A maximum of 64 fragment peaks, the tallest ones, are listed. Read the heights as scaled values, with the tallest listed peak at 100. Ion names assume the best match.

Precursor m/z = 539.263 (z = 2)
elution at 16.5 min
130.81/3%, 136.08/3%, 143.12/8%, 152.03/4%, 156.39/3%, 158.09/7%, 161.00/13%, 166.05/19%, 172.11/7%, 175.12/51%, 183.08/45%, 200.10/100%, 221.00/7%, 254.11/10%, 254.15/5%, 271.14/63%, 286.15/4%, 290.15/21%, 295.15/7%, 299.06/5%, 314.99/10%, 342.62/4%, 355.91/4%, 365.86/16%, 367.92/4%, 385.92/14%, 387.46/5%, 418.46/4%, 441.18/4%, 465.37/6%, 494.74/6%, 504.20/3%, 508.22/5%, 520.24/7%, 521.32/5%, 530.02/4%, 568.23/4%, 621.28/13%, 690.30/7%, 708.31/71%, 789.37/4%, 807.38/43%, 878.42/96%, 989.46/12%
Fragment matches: 175.12 y1 +R; 290.15 y2 +D; 520.24 y4 +TE; 621.28 y5 +T; 708.31 y6 +S; 807.38 y7 +V; 878.42 y8 +A; 200.10 b2 +AQ; 271.14 b3 +A; 158.09 y1-NH3; 690.30 y6-H2O; 789.37 y7-H2O; 989.46 y9-NH3; 494.74 y9-H2O^2; 183.08 b2-NH3; 254.11 b3-NH3; 172.11 a2
Candidate peptides: {"AQAVSTTEDR": "99%"}
Elemental formula: C42H72N14O19
Matched intensity: 77%
Cleavages seen: 7 of 9
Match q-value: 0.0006
Source protein: Dynein heavy chain 2 (PTSG_03676, F2U697)
Protein positions: 1747-1756
Observed mass: 1076.511 Da
Residues whose order the peaks leave open: A1-Q2, T7-E8

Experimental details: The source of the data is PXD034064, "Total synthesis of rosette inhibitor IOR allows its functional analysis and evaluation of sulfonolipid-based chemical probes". Photoaffinity probe (7.5 µM) labelling with UV crosslinking, then click chemistry to biotin-TAMRA. Streptavidin enrichment with on-bead trypsin/Lys-C digestion, or in-gel digestion. Nano-LC on a 50 cm C18 column, DDA on Q Exactive Plus/HF. Enzyme: trypsin.